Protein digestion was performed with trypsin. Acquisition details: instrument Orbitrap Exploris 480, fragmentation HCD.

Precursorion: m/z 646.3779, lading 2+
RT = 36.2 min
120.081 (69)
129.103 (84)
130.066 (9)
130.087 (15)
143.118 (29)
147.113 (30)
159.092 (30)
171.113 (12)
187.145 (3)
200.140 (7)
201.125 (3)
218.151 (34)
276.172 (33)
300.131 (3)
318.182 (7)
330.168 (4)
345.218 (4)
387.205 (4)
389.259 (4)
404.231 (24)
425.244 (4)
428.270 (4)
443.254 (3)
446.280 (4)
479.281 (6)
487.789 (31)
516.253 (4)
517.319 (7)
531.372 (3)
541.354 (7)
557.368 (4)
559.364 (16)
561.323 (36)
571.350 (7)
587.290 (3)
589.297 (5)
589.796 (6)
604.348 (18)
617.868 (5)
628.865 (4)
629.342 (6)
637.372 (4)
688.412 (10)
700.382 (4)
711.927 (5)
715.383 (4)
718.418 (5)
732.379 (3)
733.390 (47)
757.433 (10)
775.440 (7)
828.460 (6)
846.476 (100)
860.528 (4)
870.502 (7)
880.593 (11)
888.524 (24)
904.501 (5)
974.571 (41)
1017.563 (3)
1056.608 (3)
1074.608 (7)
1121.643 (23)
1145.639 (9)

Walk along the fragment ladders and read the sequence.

The precursor ion (m/z 646.3779, charge 2+) has a neutral mass of 1290.741 Da.

From a start of water plus a proton (19.018), the y ions read from the C-terminal end:
y1 147.113: +128.095 = K
y2 218.151: +71.038 = A
y3 404.231: +186.080 = W
y4 517.319: +113.088 = L/I
y5 604.348: +87.029 = S
y6 733.390: +129.042 = E
y7 846.476: +113.086 = L/I
y8 974.571: +128.095 = K
y9 1121.643: +147.072 = F
Last y ion to MH+: 170.11 = a gap that could be A + V, or G + L/I

Stepping through the b ions from the N-terminus, beginning from a proton (1.007):
b2 171.113: +170.106 = a gap that could be A + V, or G + L/I
b3 318.182: +147.069 = F
b4 446.280: +128.098 = K
b5 559.364: +113.084 = L/I
b6 688.412: +129.048 = E
b7 775.440: +87.028 = S
b8 888.524: +113.084 = L/I
b9 1074.608: +186.084 = W
b10 1145.639: +71.031 = A
What remains between the final b ion and the whole peptide (MH+, less water)? 128.10 = K

From these steps alone: (170.106 Da)FKLESLWAK. Leu and Ile weigh the same, so both are written L.

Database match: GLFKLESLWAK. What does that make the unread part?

170.106 = GL (calculated 170.106)
The whole peptide comes to 1290.734 Da, against 1290.741 measured.

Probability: 0.99
Ion assignments:
- y(7)+, 846.48
- y(1)-H2O+, 129.10
- imm F, 120.08
- y(6)+, 733.39
- y(8)+, 974.57
- y(9)++, 561.32
- y(2)+, 218.15
- int(FK), 276.17
- y(8)++, 487.79
- imm W, 159.09
- y(1)+, 147.11
- a(2)+, 143.12
- b(8)+, 888.52
- y(3)+, 404.23
- y(9)+, 1121.64
- y(5)+, 604.35
- b(5)+, 559.36
- y(1)-NH3+, 130.09
- b(2)+, 171.11
- b(6)+, 688.41
- b(7)-H2O+, 757.43
- b(10)+, 1145.64
- b(3)+, 318.18
- b(7)+, 775.44
- b(5)-H2O+, 541.35
- b(9)+, 1074.61
- y(2)-H2O+, 200.14
- y(4)+, 517.32
- y(8)-NH3++, 479.28
- y(7)-H2O+, 828.46
- y(10)++, 617.87
- int(LFK), 389.26
- y(3)-NH3+, 387.21
- b(4)+, 446.28
- int(LES), 330.17
- a(8)+, 860.53
- y(6)-H2O+, 715.38
- b(4)-H2O+, 428.27
- p-H2O++, 637.37
- int(LESL), 443.25
- y(2)-NH3+, 201.13